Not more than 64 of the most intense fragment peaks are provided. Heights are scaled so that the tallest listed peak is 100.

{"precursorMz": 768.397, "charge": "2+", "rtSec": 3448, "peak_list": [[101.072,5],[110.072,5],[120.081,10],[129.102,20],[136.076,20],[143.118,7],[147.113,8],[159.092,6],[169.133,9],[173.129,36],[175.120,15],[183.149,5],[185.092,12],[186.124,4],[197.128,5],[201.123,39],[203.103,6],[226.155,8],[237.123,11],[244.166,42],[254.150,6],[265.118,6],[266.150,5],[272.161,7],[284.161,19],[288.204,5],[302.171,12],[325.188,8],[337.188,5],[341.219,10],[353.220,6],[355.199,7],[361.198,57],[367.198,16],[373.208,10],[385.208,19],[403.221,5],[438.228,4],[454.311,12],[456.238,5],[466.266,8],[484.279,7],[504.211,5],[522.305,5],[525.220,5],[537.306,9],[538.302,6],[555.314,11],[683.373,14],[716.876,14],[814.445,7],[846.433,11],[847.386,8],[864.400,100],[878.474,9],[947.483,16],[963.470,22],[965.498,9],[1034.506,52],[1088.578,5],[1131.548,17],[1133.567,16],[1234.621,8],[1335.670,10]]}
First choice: TVTTVAVPAGYDWR
Match probability: 99%
Explained intensity: 60% | Bonds covered: 8 of 13 | Protein: Alanine--glyoxylate aminotransferase (AGXT, P21549) | Taxon: Homo sapiens | Observed mass: 1534.779 Da | Stretches of unproven order: T1-V2, P8-D12
Peak assignments: 175.120 [y(1)], 361.198 [y(2)], 864.400 [y(7)], 963.470 [y(8)], 1034.506 [y(9)], 1133.567 [y(10)], 1234.621 [y(11)], 1335.670 [y(12)], 201.123 [b(2)], 302.171 [b(3)], 403.221 [b(4)], 284.161 [b(3)-18], 385.208 [b(4)-18], 484.279 [b(5)-18], 555.314 [b(6)-18], 173.129 [a(2)], 169.133 [int(VP-28)], 185.092 [int(TT-18)], 197.128 [int(VP)], 203.103 [int(TT)], 254.150 [int(TVA-18)], 272.161 [int(TVA)], 325.188 [int(VPAG)], 373.208 [int(TTVA)], 504.211 [int(PAGYD)], 136.076 [Imm-Y], 159.092 [Imm-W]

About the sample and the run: In terms of species, the sample is from Homo sapiens. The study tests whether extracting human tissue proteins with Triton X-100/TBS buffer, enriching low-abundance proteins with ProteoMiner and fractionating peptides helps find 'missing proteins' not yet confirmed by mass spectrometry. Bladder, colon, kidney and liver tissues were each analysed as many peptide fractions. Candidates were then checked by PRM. Sample details: material: liver tissue; method: LC-MS/MS, Q Exactive HF. The spectra were recorded with HCD fragmentation.